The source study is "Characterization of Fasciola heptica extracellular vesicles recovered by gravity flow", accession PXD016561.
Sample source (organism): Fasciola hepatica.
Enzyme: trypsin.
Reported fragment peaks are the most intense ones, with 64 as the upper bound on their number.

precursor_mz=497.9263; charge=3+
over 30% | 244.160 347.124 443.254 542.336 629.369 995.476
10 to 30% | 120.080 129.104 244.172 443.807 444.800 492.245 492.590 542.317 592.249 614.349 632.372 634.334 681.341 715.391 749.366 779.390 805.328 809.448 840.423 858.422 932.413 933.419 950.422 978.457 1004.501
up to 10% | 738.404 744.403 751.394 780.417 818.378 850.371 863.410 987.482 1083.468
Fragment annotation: 443.254 -> y4, 542.336 -> y5 +V, 629.369 -> y6 +S, 858.422 -> y8 +DN, 634.334 -> b5, 749.366 -> b6 +D, 863.410 -> b7 +N, 950.422 -> b8 +S, 840.423 -> y8-H2O, 987.482 -> y9-H2O, 681.341 -> y12-NH3++, 932.413 -> b8-H2O, 933.419 -> b8-NH3, 492.245 -> precursor-NH3+++, 120.080 -> immonium F
Proposed peptide: LKNMFDNSVAQPK, 0.90
Mods: none; Theoretical neutral mass: 1490.7551 Da; Precursor mass error: +1.3 ppm; Matched intensity: 46%; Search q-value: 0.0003; Source protein: Calpain-B (D915_000674, A0A4E0RJT9); Position in protein: 724-736; Species: Fasciola hepatica